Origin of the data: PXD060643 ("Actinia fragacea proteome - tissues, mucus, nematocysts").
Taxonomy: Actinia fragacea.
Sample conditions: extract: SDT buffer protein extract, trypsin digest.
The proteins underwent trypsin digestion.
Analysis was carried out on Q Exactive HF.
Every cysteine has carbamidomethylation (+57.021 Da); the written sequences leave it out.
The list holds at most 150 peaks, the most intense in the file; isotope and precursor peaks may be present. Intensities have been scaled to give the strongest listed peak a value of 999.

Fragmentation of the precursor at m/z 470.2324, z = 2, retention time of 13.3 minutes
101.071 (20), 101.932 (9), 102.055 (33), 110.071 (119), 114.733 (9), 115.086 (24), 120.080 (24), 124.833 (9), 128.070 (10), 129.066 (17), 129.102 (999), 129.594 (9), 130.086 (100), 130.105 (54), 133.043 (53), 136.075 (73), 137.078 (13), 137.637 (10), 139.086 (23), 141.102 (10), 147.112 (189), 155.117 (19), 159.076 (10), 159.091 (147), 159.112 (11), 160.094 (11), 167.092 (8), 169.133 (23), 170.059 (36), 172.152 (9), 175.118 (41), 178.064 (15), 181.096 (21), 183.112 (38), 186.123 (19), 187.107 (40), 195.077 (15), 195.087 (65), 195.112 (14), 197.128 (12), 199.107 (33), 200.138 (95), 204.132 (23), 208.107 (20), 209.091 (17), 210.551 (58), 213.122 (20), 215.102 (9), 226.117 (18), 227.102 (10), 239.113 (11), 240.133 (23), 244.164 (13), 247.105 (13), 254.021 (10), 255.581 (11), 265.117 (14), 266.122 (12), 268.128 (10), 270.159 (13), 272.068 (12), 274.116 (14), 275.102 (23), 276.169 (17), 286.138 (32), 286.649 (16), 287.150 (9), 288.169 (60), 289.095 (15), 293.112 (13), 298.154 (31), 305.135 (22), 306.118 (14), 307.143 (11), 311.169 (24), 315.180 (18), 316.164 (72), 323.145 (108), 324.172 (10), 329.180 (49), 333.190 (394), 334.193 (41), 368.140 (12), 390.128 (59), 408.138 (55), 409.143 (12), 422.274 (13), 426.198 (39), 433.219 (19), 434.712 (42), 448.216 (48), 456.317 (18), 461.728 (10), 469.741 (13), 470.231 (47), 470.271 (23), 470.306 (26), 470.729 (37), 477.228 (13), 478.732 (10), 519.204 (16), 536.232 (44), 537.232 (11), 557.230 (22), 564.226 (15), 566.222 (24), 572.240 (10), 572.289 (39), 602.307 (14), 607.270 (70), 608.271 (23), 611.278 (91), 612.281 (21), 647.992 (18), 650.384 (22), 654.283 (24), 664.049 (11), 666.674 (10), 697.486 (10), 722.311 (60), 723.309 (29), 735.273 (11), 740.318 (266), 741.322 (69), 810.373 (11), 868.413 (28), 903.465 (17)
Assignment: AKEYDWK
Confidence in the match: confident, 99%
PTMs: none | Elemental formula: C44H62N10O13 | Backbone bonds with an ion: 6 of 6 | Source protein: Gelsolin-like protein 1 (LOC116300248, A0A6P8IA26) | Position in protein: 8-14 | Observed mass: 938.450 Da | Order not shown by the fragments: none
Explained peaks:
- 147.112: y1
- 333.190: y2
- 448.216: y3
- 611.278: y4
- 740.318: y5
- 868.413: y6
- 434.712: y6++
- 200.138: b2
- 329.180: b3
- 607.270: b5
- 129.102: y1-H2O
- 130.086: y1-NH3
- 315.180: y2-H2O
- 316.164: y2-NH3
- 722.311: y5-H2O
- 426.198: y6-NH3++
- 183.112: b2-NH3
- 311.169: b3-H2O
- 470.231: precursor++
- 390.128: internal EYD-H2O
- 408.138: internal EYD
- 536.232: internal KEYD
- 102.055: Imm-E
- 136.075: Imm-Y
- 159.091: Imm-W
- 130.105: y1-H2O M+1
- 137.078: Imm-Y M+1
- 160.094: Imm-W M+1
- 334.193: y2 M+1
- 409.143: internal EYD M+1
- 470.729: precursor++ M+1
- 537.232: internal KEYD M+1
- 608.271: b5 M+1
- 612.281: y4 M+1
- 723.309: y5-H2O M+1
- 741.322: y5 M+1